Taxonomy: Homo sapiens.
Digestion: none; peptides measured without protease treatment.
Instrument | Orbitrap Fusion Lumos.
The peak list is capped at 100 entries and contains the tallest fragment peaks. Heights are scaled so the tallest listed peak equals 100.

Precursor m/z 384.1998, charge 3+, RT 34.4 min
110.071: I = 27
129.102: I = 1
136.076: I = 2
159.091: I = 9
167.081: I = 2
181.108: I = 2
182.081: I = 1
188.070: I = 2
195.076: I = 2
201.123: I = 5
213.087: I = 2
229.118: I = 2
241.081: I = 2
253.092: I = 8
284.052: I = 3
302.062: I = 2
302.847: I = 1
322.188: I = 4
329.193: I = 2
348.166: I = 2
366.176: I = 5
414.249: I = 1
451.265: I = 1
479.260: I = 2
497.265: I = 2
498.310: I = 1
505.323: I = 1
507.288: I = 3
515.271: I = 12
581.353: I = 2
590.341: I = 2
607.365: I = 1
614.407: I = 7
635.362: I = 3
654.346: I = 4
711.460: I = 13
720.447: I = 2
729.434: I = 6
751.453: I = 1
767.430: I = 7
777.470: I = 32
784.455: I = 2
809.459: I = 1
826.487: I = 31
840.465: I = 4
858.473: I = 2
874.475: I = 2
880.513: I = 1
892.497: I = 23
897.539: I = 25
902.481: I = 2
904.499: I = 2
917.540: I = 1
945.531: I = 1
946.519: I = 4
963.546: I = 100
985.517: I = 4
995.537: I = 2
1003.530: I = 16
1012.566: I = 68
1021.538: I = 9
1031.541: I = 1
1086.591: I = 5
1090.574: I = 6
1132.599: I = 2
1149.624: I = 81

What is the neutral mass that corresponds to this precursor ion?
Take the m/z, subtract 1.00728, multiply what remains by 3, and you get 1149.578 Da.

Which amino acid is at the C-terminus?
Tyrosine (Y)

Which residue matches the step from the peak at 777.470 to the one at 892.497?
Gap: 115.027 | Match: aspartate (D) | Residue mass: 115.027

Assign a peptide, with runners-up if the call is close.
1. EEDGIRRLY (prob. 0.99)

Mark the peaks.
- 182.08: y1
- 451.27: y3
- 607.37: y4
- 720.45: y5
- 777.47: y6
- 892.50: y7
- 1021.54: y8
- 590.34: y4-NH3
- 1003.53: y8-H2O
- 241.08: b2-H2O
- 136.08: immonium Y
Probable co-eluting peptide: HDLLRPRGW (3+, m/z 383.88): b2 253.09, b3 366.18, b4 479.26, y4 515.27, b5 635.36, y6 784.46, y7 897.54, b8 945.53, y8 1012.57